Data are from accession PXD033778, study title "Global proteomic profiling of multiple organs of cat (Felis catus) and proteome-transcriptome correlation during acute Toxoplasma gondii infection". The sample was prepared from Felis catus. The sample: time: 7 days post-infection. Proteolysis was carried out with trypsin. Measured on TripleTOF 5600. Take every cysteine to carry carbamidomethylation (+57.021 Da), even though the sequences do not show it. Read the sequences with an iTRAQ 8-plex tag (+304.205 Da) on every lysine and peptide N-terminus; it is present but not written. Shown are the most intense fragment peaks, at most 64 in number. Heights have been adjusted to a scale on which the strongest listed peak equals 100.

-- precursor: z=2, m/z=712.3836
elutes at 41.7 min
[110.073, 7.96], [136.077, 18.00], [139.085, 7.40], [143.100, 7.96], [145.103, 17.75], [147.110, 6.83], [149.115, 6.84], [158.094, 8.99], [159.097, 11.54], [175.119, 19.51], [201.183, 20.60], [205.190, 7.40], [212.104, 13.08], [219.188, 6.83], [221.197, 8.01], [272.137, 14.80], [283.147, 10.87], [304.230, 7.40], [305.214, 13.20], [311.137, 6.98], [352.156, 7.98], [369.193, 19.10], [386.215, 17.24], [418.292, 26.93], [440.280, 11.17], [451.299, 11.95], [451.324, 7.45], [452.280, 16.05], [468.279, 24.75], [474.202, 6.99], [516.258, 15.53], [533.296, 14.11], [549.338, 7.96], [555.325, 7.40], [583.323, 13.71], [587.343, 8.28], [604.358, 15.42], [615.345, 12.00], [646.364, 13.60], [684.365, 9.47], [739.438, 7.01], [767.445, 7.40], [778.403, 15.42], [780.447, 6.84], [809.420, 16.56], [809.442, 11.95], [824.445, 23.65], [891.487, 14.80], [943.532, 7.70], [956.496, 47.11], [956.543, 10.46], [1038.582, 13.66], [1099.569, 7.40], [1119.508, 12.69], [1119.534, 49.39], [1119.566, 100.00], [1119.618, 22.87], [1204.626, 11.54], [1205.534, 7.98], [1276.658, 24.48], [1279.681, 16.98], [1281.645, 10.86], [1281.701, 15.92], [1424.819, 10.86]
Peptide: YFYLFPNR 0.99
Molecular formula: C64[13C]7H98N15[15N]O15
Theoretical neutral mass: 1422.7603 Da
Precursor mass error: -5.4 ppm
Explained intensity: 30%
Neutral mass: 1422.753 Da
Ion assignments: 136.077 -> imm Y; 158.094 -> y1-NH3+; 175.119 -> y1+; 272.137 -> y2-NH3+; 305.214 -> intact tag; 369.193 -> y3-NH3+; 386.215 -> y3+; 440.280 -> a1+; 468.279 -> b1+; 516.258 -> y4-NH3+; 587.343 -> a2+; 615.345 -> b2+; 646.364 -> y5+; 778.403 -> b3+; 809.420 -> y6+; 891.487 -> b4+; 956.496 -> y7+